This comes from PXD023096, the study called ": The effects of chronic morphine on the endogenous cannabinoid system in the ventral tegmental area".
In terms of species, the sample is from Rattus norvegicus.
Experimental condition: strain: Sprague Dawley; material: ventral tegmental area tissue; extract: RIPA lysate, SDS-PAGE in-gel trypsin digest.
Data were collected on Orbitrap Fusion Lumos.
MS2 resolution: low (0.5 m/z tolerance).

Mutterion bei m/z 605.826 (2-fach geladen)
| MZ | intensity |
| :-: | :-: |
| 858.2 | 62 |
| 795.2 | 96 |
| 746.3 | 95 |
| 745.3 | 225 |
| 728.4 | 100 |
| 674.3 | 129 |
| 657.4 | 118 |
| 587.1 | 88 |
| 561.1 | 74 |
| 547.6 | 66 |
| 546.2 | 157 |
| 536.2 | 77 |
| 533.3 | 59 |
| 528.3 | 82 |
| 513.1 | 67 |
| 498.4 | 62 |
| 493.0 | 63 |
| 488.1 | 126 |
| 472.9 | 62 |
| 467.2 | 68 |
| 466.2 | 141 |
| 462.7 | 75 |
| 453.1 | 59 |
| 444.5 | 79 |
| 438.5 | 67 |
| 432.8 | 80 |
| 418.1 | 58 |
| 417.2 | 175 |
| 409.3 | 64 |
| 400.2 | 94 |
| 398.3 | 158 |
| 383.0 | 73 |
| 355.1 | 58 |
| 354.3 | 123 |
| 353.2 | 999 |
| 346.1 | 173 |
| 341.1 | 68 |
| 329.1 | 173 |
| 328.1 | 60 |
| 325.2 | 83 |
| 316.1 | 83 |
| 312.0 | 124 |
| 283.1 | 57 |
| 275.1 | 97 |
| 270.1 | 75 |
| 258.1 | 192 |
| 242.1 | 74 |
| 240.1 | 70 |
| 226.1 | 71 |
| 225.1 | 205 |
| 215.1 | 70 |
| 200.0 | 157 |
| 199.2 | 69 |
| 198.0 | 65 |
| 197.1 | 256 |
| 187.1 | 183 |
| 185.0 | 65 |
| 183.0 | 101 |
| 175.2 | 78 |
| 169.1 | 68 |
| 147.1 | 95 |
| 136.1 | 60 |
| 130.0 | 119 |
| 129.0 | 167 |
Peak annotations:
- 147.1: y1
- 275.1: y2
- 346.1: y3
- 417.2: y4
- 546.2: y5
- 674.3: y6
- 745.3: y7
- 225.1: b2
- 353.2: b3
- 466.2: b4
- 129.0: y1-H2O
- 258.1: y2-NH3
- 328.1: y3-H2O
- 329.1: y3-NH3
- 400.2: y4-NH3
- 197.1: a2
- 325.2: a3
- 354.3: b3 M+1
- 418.1: y4 M+1
- 746.3: y7 M+1
Likeliest peptide: (-nh3)-QLQLAQEAAQK, probability 0.99
Formula: C52H87N15O18
Share of listed intensity explained: 50%
Protein: Plectin (Plec, P30427)
Order not fixed by the main ion series: Q1-L2